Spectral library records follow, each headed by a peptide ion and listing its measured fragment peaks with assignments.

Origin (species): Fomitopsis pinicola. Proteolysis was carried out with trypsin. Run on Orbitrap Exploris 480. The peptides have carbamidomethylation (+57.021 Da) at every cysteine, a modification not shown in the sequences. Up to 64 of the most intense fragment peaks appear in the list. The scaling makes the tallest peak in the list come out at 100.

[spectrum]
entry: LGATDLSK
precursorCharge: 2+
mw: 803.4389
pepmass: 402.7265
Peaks
691.361 -> 100 <y7>
226.550 -> 85
175.119 -> 50
288.202 -> 35
171.113 -> 34 <b2>
129.102 -> 28 <y1-H2O>
533.305 -> 27
634.341 -> 25 <y6>
234.146 -> 25 <y2>
147.113 -> 23 <y1>
143.118 -> 22 <a2>
120.081 -> 20
563.301 -> 20 <y5>
347.230 -> 19 <y3>
185.081 -> 16
419.994 -> 15
646.383 -> 13
462.251 -> 13 <y4>
129.019 -> 12
130.086 -> 12 <y1-NH3>
673.353 -> 12 <y7-H2O>
308.926 -> 10
345.141 -> 9 <int(GATD)>
201.123 -> 9 <int(LS)>
385.217 -> 8
458.228 -> 8 <b5>
285.137 -> 8
173.129 -> 8 <int(LS-CO)>
307.855 -> 8
216.135 -> 8 <y2-H2O>
793.531 -> 8
242.150 -> 8 <b3>
430.234 -> 8
158.093 -> 7
546.261 -> 7
520.214 -> 7
385.379 -> 7
177.104 -> 7
127.098 -> 7
783.576 -> 6
301.652 -> 6
136.076 -> 6
191.418 -> 6
Reliability: confident

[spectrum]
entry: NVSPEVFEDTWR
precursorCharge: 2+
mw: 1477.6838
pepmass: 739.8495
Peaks
1178.545 -> 100 <y9>
186.124 -> 96 <a2>
214.119 -> 74 <b2>
1265.580 -> 70 <y10>
853.382 -> 60 <y6>
952.452 -> 38 <y7>
227.102 -> 29 <int(PE)>
226.564 -> 28
462.247 -> 25 <y3>
301.152 -> 23 <b3>
1081.492 -> 22 <y8>
706.313 -> 18 <y5>
244.166 -> 16
226.532 -> 16
314.136 -> 16 <int(SPE)>
589.780 -> 15 <y9++>
175.119 -> 15 <y1>
577.273 -> 12 <y4>
197.092 -> 12 <b2-NH3>
326.170 -> 12 <int(PEV)>
141.102 -> 12
199.108 -> 11 <int(PE-CO)>
131.118 -> 11
136.076 -> 10
169.097 -> 10
185.093 -> 9 <int(SP)>
201.124 -> 8 <int(EV-CO)>
790.913 -> 8
169.134 -> 8
157.097 -> 8 <int(SP-CO)>
274.122 -> 8
197.128 -> 7
284.124 -> 7 <b3-NH3>
187.145 -> 7
127.087 -> 7
1248.559 -> 6 <y10-NH3>
1004.498 -> 6
385.207 -> 6
283.141 -> 6 <b3-H2O>
303.214 -> 5
268.166 -> 5
242.113 -> 5
1247.570 -> 5 <y10-H2O>
633.295 -> 5 <y10++>
157.134 -> 5
235.119 -> 4
129.103 -> 4
202.084 -> 4
120.081 -> 4 <F immonium>
229.119 -> 3 <int(EV)>
155.083 -> 3
560.260 -> 3
689.305 -> 3
296.125 -> 3 <int(SPE-H2O)>
580.763 -> 3
257.093 -> 3
147.113 -> 3
232.571 -> 3
758.901 -> 3
826.854 -> 3
413.206 -> 3 <int(VSPE)>
847.447 -> 3
200.105 -> 3
1374.630 -> 3
Reliability: confident

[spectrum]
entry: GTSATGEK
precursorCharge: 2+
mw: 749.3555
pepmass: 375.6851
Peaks
226.551 -> 100
592.293 -> 98 <y6>
175.119 -> 81
131.081 -> 76 <a2>
129.102 -> 69 <y1-H2O>
147.113 -> 56 <y1>
434.224 -> 51 <y4>
159.077 -> 46 <b2>
505.262 -> 33 <y5>
356.892 -> 30
333.177 -> 26 <y3>
357.068 -> 25
141.066 -> 23 <b2-H2O>
329.165 -> 23
287.645 -> 20 <y6-H2O++>
262.159 -> 19
130.087 -> 19 <y1-NH3>
158.092 -> 16
359.065 -> 15
574.285 -> 15 <y6-H2O>
258.146 -> 14 <y2-H2O>
366.678 -> 14 <parent-H2O++>
357.839 -> 12
273.123 -> 11
287.006 -> 10
583.335 -> 10
289.006 -> 10
358.892 -> 10
245.133 -> 9
358.824 -> 9
210.087 -> 9
276.157 -> 9 <y2>
329.850 -> 9
393.795 -> 9
618.988 -> 9
634.401 -> 9
148.263 -> 8
354.827 -> 8
226.577 -> 8
174.082 -> 8
Reliability: confident

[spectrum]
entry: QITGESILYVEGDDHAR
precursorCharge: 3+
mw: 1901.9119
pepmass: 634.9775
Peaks
226.542 -> 100
136.076 -> 88 <Y immonium>
799.333 -> 71 <y7>
898.398 -> 66 <y8>
1061.466 -> 50 <y9>
670.292 -> 43 <y6>
214.155 -> 38 <a2>
383.214 -> 36 <y3>
197.130 -> 28
824.449 -> 24 <b8-H2O>
1174.545 -> 21 <y10>
711.370 -> 20 <b7-H2O>
175.119 -> 20 <y1>
226.573 -> 19
173.129 -> 13 <int(SI-CO)>
709.371 -> 13
357.140 -> 12
249.159 -> 12
242.149 -> 12 <b2>
129.066 -> 12
288.119 -> 11 <int(TGE)>
598.284 -> 11 <b6-H2O>
498.238 -> 11 <y4>
588.292 -> 11
877.461 -> 11
936.501 -> 10
263.139 -> 10 <int(YV)>
708.374 -> 10
129.102 -> 10
235.145 -> 10 <int(YV-CO)>
294.181 -> 10
391.165 -> 10 <y7-H2O++>
227.114 -> 10
354.688 -> 9
187.073 -> 9 <int(GE)>
782.320 -> 9
1309.013 -> 9
120.081 -> 9
201.123 -> 8 <int(SI)>
217.084 -> 8
125.112 -> 8
384.225 -> 8
169.135 -> 8
417.962 -> 8
175.558 -> 7
Reliability: confident